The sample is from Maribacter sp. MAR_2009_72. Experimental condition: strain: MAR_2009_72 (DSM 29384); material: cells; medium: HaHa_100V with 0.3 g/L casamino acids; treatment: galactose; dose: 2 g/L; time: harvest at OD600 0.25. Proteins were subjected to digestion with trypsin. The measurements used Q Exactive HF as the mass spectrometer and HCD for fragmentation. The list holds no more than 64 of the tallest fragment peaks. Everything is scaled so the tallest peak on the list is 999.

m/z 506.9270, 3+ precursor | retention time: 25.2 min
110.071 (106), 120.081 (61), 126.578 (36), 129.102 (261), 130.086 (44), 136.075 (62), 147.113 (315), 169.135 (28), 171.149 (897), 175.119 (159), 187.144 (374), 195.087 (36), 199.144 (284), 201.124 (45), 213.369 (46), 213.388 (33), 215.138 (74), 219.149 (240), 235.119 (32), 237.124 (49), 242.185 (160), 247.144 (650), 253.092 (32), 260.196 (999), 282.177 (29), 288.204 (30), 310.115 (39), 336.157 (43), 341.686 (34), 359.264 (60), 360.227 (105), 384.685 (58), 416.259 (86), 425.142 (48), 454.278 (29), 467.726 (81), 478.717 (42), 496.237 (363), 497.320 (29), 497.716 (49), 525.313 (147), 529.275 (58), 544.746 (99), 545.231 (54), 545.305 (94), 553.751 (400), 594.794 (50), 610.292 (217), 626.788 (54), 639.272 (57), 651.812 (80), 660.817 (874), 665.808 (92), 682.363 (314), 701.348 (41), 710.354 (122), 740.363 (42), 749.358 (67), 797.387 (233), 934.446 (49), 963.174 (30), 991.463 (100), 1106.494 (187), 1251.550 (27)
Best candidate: VVTIDGHDHEQIR
Confidence: 0.99
Also possible: none found
Formula: C64H103N21O22
Monoisotopic mass: 1517.7587 Da
Precursor mass error: +0.3 ppm
Share of listed intensity explained: 58%
Backbone bonds with an ion: 12 of 12
Order not shown by the fragments: none
Fragment ions: 171.149 = a2; 660.817 = y11^2; 553.751 = y9^2; 187.144 = int(TI-CO); 496.237 = y8^2; 682.363 = y5; 199.144 = b2; 797.387 = y6; 610.292 = y10^2; 1106.494 = y9; 175.119 = y1; 710.354 = y12^2; 110.071 = Imm-H; 991.463 = y8; 544.746 = y9-H2O^2; 545.305 = y4; 416.259 = y3; 467.726 = y7^2; 651.812 = y11-H2O^2; 215.138 = int(TI); 545.231 = y9-NH3^2; 934.446 = y7; 425.142 = int(DGHD); 201.124 = int(VT); 701.348 = y12-H2O^2; 310.115 = int(DGH); 195.087 = int(GH); 341.686 = y5^2; 253.092 = int(HD); 288.204 = y2; 282.177 = b3-H2O